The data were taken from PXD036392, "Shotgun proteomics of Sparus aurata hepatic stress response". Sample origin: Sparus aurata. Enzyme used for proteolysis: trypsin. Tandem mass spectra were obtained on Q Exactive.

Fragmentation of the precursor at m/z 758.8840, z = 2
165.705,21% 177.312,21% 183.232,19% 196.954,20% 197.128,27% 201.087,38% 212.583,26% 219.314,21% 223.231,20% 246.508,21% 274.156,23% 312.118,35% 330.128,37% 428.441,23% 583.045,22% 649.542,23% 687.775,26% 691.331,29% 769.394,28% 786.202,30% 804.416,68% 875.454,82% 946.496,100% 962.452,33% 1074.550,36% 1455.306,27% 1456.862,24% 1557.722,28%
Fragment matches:
- 691.331: y6
- 804.416: y7
- 875.454: y8
- 946.496: y9
- 1074.550: y10
- 201.087: b2
- 330.128: b3
- 312.118: b3-18
Candidates, best first:
1) EAELQAALTEAQSR, probability 0.99
Elemental formula: C62H105N19O25 | Calculated monoisotopic mass: 1515.7529 Da | Intensity explained: 47% | Bonds covered: 7 of 13 | From protein: Ribosome binding protein 1b (LOC115581698, A0A671V3Q8) | Order taken from the database: E1-A2, T9-R14